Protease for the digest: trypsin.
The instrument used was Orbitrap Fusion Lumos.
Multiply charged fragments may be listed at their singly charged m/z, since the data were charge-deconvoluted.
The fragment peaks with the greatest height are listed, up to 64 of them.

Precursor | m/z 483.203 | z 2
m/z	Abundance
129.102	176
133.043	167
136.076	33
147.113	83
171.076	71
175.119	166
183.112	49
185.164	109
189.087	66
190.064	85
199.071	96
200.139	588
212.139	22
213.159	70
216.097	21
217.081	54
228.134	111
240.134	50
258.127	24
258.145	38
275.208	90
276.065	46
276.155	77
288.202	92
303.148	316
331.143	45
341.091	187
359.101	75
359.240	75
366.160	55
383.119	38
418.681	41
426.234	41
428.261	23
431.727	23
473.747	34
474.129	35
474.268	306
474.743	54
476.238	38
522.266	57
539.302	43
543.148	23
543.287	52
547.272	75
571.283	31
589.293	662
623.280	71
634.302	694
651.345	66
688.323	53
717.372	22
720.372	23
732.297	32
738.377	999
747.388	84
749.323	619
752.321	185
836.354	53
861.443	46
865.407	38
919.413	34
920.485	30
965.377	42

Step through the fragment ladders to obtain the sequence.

The 2+ precursor at m/z 483.203 corresponds to a neutral mass of 964.391 Da.

Beginning at water plus a proton (19.018), read the y ions from the C-terminus:
y1 175.119: +156.101 = R
y2 288.202: +113.083 = L/I
y3 359.240: +71.038 = A
y4 474.268: +115.028 = tentatively D
y5 589.293: +115.025 = D
y6 749.323: +160.030 = C(+57.02)
y7 836.354: +87.031 = S
Remainder from the last y ion to MH+: 129.04 = E

Together the steps give ESC(+57.02)D[gap 115.028]ALR, with each open stretch written as its mass. Each L may be isoleucine.

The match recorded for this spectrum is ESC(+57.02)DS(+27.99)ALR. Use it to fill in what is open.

S(+27.99) weighs 115.027, for the gap of 115.028.
Whole peptide: calculated 964.392 Da, measured 964.391.

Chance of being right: 90%
Interpreted peaks:
- 133.043: imm. C(cam)
- 175.119: y_1
- 189.087: a_2
- 199.071: b_2-H2O
- 217.081: b_2
- 288.202: y_2
- 359.101: b_3-H2O
- 359.240: y_3
- 366.160: y_6-H2O++
- 418.681: y_7++
- 474.129: b_4-H2O
- 474.268: y_4
- 571.283: y_5-H2O
- 589.293: y_5
- 732.297: y_6-NH3
- 749.323: y_6
- 836.354: y_7